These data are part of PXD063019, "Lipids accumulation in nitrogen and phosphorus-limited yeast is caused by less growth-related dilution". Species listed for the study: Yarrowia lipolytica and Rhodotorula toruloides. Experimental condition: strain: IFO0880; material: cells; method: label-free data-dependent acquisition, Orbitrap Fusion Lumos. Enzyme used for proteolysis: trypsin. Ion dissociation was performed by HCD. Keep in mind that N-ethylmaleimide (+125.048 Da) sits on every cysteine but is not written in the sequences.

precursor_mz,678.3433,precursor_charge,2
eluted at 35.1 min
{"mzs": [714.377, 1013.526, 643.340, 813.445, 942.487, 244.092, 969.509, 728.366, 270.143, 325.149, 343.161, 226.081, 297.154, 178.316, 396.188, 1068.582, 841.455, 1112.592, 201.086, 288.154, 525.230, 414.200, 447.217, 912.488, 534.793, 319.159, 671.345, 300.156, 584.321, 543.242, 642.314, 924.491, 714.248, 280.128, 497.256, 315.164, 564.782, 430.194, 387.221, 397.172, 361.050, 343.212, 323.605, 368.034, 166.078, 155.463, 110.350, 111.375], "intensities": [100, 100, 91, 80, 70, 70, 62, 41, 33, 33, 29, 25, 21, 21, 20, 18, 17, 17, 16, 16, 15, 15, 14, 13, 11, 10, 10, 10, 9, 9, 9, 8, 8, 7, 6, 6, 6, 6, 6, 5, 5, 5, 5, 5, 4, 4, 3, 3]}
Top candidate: ENVAEVAPVQGDK (confidence 99%)
Mods: none | Bond coverage: 8 of 12 | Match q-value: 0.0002 | Source protein: DNA-directed RNA polymerase (FGENESH: predicted gene_13.228, A0A0K3CPA8) | Residues whose order the peaks leave open: E1-N2, P8-V9, G11-K13
Annotated peaks: AE internal at 201.086; b(2)-H2O at 226.081; b(2) at 244.092; VAE internal at 300.156; a(3) at 315.164; y(3) at 319.159; b(3)-H2O at 325.149; b(3) at 343.161; b(4)-H2O at 396.188; b(4)-NH3 at 397.172; b(4) at 414.200; y(4)-NH3 at 430.194; y(4) at 447.217; b(5)-H2O at 525.230; b(5) at 543.242; b(6) at 642.314; y(6) at 643.340; y(7) at 714.377; y(8) at 813.445; y(9)-H2O at 924.491; y(9) at 942.487; y(10) at 1013.526; y(11) at 1112.592
Probably mixed in: STVVGAIGSAAHASK [z=2] - b(3) at 288.154; b(4) at 387.221; y(7) at 671.345; y(8) at 728.366; y(9) at 841.455; y(10) at 912.488; y(11) at 969.509; y(12) at 1068.582